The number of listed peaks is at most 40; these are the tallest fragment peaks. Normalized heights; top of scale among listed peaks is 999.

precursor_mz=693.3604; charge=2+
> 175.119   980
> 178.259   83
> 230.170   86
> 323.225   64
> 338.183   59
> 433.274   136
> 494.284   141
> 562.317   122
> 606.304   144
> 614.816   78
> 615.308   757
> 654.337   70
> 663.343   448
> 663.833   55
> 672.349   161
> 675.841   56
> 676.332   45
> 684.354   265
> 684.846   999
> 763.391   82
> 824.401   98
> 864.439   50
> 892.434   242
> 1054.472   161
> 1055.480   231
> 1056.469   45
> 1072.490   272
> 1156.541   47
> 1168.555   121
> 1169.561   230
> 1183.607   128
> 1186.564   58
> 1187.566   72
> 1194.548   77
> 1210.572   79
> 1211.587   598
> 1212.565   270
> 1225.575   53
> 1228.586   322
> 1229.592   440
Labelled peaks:
175.119: y1
433.274: b1
494.284: y3
562.317: b2
606.304: b7++
684.354: p-H2O++
684.846: p-NH3++
763.391: b4
824.401: y6
864.439: a5
892.434: b5
Best match: [+304.2071]-QESNEYRR - 99%
Elemental formula: C51[13C]7H93N17[15N]2O20
Monoisotopic mass: 1384.7020 Da
Precursor error: +3.1 ppm
Share of listed intensity explained: 39%
Bonds covered: 5 of 7
Source protein: Vimentin (Vim, P20152)
Observed mass: 1384.706 Da

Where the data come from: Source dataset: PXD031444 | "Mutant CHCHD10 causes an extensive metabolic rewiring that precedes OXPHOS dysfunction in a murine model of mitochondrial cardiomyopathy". Source species: Mus musculus. Recorded for this sample: material: heart. The proteins had been digested by trypsin. Which instrument and fragmentation? Orbitrap Fusion Lumos and HCD.